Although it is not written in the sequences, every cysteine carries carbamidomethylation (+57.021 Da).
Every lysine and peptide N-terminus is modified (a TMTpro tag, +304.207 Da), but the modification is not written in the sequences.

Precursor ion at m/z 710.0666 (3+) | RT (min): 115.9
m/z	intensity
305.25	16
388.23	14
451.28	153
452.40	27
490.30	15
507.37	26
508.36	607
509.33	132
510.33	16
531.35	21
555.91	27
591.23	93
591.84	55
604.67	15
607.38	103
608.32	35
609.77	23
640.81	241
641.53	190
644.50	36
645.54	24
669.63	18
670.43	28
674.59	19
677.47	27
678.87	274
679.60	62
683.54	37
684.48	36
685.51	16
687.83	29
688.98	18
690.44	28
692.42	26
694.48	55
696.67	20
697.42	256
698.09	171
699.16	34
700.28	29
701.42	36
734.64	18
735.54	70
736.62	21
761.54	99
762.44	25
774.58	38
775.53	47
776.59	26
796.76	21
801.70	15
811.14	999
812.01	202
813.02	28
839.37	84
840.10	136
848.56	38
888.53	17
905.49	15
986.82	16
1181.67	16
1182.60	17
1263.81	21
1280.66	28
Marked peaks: y1+ = 451.28, y1+ 13C = 452.40, y2+ = 508.36, y2+ 13C = 509.33, b9++ = 555.91, b10++ or y8++ = 591.23, y3+ = 607.38, y3+ 13C = 608.32, b11++ = 640.81, b12++ = 697.42, y4+ = 735.54, y4+ 13C = 736.62, b13++ or b6+ = 761.54, b14++ = 811.14, b15++ = 839.37, y5+ = 848.56, b11+ = 1280.66
Putative peptide: GPGGTSDAYAVIQVGK
Match probability: 99%
Formula: C82[13C]14H156N20[15N]4O29
Calculated monoisotopic mass: 2127.1821 Da
Bonds covered: 6 of 15
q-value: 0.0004
From protein: Rab11 family-interacting protein 1 (RAB11FIP1, Q6WKZ4)
Location: 34-49
Order not fixed by the main ion series: G1-Y9, A10-V11

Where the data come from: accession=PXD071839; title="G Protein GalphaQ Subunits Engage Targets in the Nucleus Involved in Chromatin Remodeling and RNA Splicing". The sample material stems from Homo sapiens. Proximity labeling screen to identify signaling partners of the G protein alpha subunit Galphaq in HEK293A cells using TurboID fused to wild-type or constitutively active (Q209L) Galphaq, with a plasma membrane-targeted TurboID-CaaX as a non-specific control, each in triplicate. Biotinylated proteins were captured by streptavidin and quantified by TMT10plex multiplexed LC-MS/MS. Sample conditions: strain: HEK293A; material: cells; extract: streptavidin pulldown of biotinylated proteins; multiplexed conditions: Galphaq(Q209L)-TurboID, Galphaq(wild type)-TurboID, TurboID-CaaX control. Proteins were digested with trypsin. Recorded with CID fragmentation (instrument: Orbitrap Fusion). MS2 resolution: low (0.5 m/z tolerance).